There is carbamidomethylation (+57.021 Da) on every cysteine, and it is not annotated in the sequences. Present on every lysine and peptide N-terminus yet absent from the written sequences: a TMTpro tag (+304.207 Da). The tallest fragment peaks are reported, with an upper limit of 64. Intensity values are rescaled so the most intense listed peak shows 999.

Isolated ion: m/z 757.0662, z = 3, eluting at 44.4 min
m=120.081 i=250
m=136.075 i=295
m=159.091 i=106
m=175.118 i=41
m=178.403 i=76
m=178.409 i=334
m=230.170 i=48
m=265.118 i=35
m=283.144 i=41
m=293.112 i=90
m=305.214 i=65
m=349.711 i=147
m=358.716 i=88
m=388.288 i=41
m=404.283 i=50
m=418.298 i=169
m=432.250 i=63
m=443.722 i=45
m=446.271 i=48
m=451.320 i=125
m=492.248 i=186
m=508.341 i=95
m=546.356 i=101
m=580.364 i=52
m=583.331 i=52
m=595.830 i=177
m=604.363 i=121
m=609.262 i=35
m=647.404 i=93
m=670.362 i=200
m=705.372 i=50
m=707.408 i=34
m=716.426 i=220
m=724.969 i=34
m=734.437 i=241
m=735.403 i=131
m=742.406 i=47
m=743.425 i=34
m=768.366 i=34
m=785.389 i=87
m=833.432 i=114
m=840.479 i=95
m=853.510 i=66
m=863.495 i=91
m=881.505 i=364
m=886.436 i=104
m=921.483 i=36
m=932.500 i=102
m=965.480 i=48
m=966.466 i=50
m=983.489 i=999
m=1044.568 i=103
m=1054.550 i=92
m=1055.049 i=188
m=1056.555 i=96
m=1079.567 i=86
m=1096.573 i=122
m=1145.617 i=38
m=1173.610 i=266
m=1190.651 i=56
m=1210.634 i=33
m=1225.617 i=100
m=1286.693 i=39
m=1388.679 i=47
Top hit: IQTSFYELPTDSHASLR
Certainty: 0.99
Formula: C95[13C]7H158N24[15N]2O32; Monoisotopic mass: 2268.1711 Da; Precursor mass error: +2.5 ppm; Bonds covered: 14 of 16; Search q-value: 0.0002; Source protein: Transportin-3 (TNPO3, Q9Y5L0); Position in protein: 71-87; Residues the ladder does not order: A14-L16
Fragment annotation:
m=120.081 i=250 [Imm-F]
m=136.075 i=295 [Imm-Y]
m=159.091 i=106 [unknown]
m=175.118 i=41 [y1]
m=178.403 i=76 [unknown]
m=178.409 i=334 [unknown]
m=230.170 i=48 [unknown]
m=265.118 i=35 [int. YE-CO]
m=283.144 i=41 [unknown]
m=293.112 i=90 [int. YE]
m=305.214 i=65 [whole tag]
m=349.711 i=147 [unknown]
m=358.716 i=88 [unknown]
m=388.288 i=41 [unknown]
m=404.283 i=50 [unknown]
m=418.298 i=169 [b1]
m=432.250 i=63 [unknown]
m=443.722 i=45 [y8 2+]
m=446.271 i=48 [y4]
m=451.320 i=125 [unknown]
m=492.248 i=186 [y9 2+]
m=508.341 i=95 [unknown]
m=546.356 i=101 [b2]
m=580.364 i=52 [unknown]
m=583.331 i=52 [y5]
m=595.830 i=177 [unknown]
m=604.363 i=121 [unknown]
m=609.262 i=35 [int. PTDSHA]
m=647.404 i=93 [b3]
m=670.362 i=200 [y6]
m=705.372 i=50 [unknown]
m=707.408 i=34 [unknown]
m=716.426 i=220 [b4-H2O]
m=724.969 i=34 [unknown]
m=734.437 i=241 [b4]
m=735.403 i=131 [unknown]
m=742.406 i=47 [unknown]
m=743.425 i=34 [unknown]
m=768.366 i=34 [unknown]
m=785.389 i=87 [y7]
m=833.432 i=114 [unknown]
m=840.479 i=95 [unknown]
m=853.510 i=66 [a5]
m=863.495 i=91 [b5-H2O]
m=881.505 i=364 [b5]
m=886.436 i=104 [y8]
m=921.483 i=36 [unknown]
m=932.500 i=102 [unknown]
m=965.480 i=48 [y9-H2O]
m=966.466 i=50 [y9-NH3]
m=983.489 i=999 [y9]
m=1044.568 i=103 [b6]
m=1054.550 i=92 [unknown]
m=1055.049 i=188 [unknown]
m=1056.555 i=96 [unknown]
m=1079.567 i=86 [unknown]
m=1096.573 i=122 [y10]
m=1145.617 i=38 [a7]
m=1173.610 i=266 [b7]
m=1190.651 i=56 [unknown]
m=1210.634 i=33 [unknown]
m=1225.617 i=100 [y11]
m=1286.693 i=39 [b8]
m=1388.679 i=47 [y12]

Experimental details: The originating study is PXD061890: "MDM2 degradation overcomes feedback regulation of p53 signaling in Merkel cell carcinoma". Taxon: Homo sapiens. The study tests whether degrading MDM2 (KTX-049, KT-253) activates p53 more potently than inhibiting it (DS-3032) in Merkel cell carcinoma. In this dataset, virus-positive MCC cell lines MKL-1 and WaGa were treated in triplicate with DMSO, KTX-049 or DS-3032 for 1 or 24 h. Their proteomes were profiled by TMT multiplexing, with each run being one fraction of a cell-line plex. The proteins underwent trypsin digestion. Acquisition: HCD on Orbitrap Fusion Lumos.